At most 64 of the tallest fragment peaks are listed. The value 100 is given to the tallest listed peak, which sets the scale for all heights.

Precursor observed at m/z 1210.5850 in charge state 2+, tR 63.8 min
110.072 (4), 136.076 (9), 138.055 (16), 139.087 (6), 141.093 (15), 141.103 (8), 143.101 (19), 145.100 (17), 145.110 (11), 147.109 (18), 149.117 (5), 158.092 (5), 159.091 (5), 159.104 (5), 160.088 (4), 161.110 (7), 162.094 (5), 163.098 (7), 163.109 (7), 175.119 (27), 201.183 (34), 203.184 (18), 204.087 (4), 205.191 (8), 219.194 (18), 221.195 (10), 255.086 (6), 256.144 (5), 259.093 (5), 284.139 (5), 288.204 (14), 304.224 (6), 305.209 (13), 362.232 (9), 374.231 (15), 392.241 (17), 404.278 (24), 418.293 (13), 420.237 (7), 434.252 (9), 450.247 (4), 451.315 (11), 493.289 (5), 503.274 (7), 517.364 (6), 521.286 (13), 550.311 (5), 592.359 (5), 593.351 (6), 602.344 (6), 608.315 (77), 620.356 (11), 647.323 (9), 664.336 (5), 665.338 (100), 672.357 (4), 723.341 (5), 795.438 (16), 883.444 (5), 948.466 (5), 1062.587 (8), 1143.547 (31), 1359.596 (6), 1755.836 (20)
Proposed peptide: [+304.2054]-STGDPWLTDGSYLDGTGFAR (almost certain)
PTMs: an iTRAQ 8-plex tag on the N-terminus; Molecular formula: C100[13C]7H158N27[15N]O36; Calculated mass: 2419.1599 Da; Intensity explained: 42%; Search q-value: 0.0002; Residues the ladder does not order: P5-W6, T8-D9, G10-L13, G15-T16, G17-A19
Ion assignments:
mz,ion
175.12,y1 +R
450.25,y4 +GFA
608.32,y6 +GT
723.34,y7 +D
1143.55,y11
1359.60,y13 +TD
1755.84,y16 +PWL
392.24,b1 +[+304.2054]-S
493.29,b2 +T
550.31,b3 +G
665.34,b4 +D
948.47,b6 +PW
158.09,y1-NH3
647.32,b4-H2O
256.14,internal PW-CO
284.14,internal PW
136.08,immonium Y
159.09,immonium W

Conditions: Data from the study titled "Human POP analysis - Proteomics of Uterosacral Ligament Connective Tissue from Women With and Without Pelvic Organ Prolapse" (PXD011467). The material is from Homo sapiens. Recorded for this sample: material: uterosacral ligament connective tissue. Proteins were subjected to digestion with trypsin. Measurements were performed with Q Exactive as the instrument.